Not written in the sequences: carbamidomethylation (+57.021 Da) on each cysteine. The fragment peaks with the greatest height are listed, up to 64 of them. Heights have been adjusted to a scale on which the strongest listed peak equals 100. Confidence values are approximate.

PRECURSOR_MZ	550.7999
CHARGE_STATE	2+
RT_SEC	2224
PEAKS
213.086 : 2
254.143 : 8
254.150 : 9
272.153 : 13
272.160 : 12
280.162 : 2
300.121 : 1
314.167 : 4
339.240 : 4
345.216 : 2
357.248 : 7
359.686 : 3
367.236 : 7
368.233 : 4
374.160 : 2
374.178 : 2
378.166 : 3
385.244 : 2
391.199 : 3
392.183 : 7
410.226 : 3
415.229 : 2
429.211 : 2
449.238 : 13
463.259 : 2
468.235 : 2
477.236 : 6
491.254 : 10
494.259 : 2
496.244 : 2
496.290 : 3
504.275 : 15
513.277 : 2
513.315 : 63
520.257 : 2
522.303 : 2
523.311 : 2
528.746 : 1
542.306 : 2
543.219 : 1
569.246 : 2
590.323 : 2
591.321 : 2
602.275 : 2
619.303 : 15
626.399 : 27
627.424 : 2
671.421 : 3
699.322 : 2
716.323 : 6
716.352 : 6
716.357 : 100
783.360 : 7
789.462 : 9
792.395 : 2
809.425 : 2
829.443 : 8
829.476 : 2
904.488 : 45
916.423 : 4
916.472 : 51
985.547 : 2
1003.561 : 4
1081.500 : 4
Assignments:
391.199 y(3)
504.275 y(4)
619.303 y(5)
716.357 y(6)
829.443 y(7)
415.229 y(7)++
916.472 y(8)
272.160 b(3)
385.244 b(4)
602.275 y(5)-NH3
699.322 y(6)-NH3
254.150 b(3)-H2O
367.236 b(4)-H2O
357.248 a(4)
213.086 internal-PD
ID: AISLPDLSER, 99%
Modifications: none | Elemental formula: C47H81N13O17 | Theoretical neutral mass: 1099.5873 Da | Error: -1.9 ppm | Bond coverage: 6 of 9 | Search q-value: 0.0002 | Species: Caulobacter vibrioides | Residues the ladder does not order: A1-I2, S8-R10

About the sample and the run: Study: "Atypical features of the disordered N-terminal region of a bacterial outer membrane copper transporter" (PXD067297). The sample was obtained from Caulobacter vibrioides NA1000. Proteolysis: trypsin. MS instrument: timsTOF Pro.